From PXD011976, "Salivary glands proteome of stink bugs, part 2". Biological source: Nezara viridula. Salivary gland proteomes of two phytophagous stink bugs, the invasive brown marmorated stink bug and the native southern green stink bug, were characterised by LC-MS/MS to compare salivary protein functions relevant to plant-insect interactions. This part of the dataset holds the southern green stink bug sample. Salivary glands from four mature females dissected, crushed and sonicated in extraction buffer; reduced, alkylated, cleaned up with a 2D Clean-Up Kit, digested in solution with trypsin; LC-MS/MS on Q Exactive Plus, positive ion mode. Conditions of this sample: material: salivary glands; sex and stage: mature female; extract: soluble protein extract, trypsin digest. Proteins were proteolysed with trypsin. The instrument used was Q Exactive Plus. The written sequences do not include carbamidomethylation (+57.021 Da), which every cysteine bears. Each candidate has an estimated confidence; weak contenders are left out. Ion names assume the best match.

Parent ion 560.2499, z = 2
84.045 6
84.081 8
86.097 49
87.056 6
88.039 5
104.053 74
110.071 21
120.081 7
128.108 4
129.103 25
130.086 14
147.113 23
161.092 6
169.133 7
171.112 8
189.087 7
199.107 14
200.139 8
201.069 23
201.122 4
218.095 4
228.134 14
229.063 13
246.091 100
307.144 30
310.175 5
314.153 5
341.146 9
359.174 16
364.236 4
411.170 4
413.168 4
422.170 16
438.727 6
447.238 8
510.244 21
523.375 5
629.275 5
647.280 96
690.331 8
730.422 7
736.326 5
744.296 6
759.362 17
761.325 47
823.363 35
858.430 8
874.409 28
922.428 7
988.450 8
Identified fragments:
246.091	b2
647.280	y5
104.053	imm. M
86.097	imm. L/I
761.325	y6
307.144	y2
874.409	y7
129.103	y1-H2O
147.113	y1
359.174	b3
422.170	y3
228.134	int(NI)
130.086	y1-NH3
229.063	b2-NH3
341.146	int(PQD)
84.081	imm. K-NH3
200.139	int(NI-CO)
988.450	y8
84.045	imm. Q-NH3
744.296	y6-NH3
87.056	imm. N
629.275	y5-H2O
88.039	imm. D
218.095	a2
Candidate peptides: {"MNINPQDCK": "very strong, 99%"}
Modifications: only the fixed ones
Calculated monoisotopic mass: 1118.4849 Da
Precursor mass error: +0.3 ppm
Matched intensity: 71%
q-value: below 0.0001
Protein's organism: Nezara viridula
Neutral mass: 1118.485 Da